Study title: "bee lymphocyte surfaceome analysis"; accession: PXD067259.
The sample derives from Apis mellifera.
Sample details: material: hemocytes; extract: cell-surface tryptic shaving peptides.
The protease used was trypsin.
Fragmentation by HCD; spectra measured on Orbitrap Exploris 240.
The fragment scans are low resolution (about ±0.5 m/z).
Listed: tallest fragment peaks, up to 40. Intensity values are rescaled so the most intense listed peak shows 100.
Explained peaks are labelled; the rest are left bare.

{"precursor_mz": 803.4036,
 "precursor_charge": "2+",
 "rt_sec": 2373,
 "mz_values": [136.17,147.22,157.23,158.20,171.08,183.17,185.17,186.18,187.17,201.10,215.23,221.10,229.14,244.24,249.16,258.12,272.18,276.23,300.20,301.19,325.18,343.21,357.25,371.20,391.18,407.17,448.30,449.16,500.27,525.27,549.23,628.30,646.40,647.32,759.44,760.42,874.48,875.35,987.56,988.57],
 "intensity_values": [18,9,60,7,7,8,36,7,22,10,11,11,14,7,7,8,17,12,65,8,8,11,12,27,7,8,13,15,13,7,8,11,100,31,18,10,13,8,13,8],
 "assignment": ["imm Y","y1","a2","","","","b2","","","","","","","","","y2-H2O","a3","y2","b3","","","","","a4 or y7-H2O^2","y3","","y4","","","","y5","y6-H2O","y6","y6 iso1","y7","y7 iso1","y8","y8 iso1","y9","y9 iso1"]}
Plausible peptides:
#1 AIDVGYIDIPTGDEK (secure, 99%)
Molecular formula: C71H112N16O26
Calculated monoisotopic mass: 1604.7934 Da
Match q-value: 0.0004
Taxon: Apis mellifera
Observed mass: 1604.793 Da